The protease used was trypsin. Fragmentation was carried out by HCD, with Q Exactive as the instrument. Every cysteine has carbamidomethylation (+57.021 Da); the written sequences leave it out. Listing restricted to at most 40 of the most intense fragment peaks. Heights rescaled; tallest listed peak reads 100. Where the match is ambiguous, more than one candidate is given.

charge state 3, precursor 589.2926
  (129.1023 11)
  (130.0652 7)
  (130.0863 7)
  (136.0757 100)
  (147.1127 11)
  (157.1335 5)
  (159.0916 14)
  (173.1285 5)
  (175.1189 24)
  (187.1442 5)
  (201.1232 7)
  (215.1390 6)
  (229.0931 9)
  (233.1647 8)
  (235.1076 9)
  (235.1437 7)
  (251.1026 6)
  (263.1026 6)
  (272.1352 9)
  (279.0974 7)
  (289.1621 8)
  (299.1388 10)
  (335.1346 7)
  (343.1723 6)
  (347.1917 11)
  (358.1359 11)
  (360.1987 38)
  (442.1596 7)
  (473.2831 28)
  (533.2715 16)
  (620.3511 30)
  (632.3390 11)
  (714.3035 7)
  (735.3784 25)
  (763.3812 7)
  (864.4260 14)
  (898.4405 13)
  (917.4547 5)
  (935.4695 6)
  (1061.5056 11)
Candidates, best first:
#1 ASLGNYVYYDFLANR (99%)
Elemental formula: C82H116N20O24
Theoretical neutral mass: 1764.8471 Da
Mass error: +5.0 ppm
Explained intensity: 64%
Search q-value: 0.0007
Peak labels: 136.0757 (immonium Y), 173.1285 (int. SL-CO), 175.1189 (y1), 201.1232 (int. SL), 235.1076 (int. DF-CO), 251.1026 (int. YD-CO), 263.1026 (int. DF), 272.1352 (y2-NH3), 279.0974 (int. YD), 289.1621 (y2), 335.1346 (int. GNY), 343.1723 (y3-NH3), 360.1987 (y3), 442.1596 (int. YYD), 473.2831 (y4), 620.3511 (y5), 735.3784 (y6), 898.4405 (y7), 1061.5056 (y8)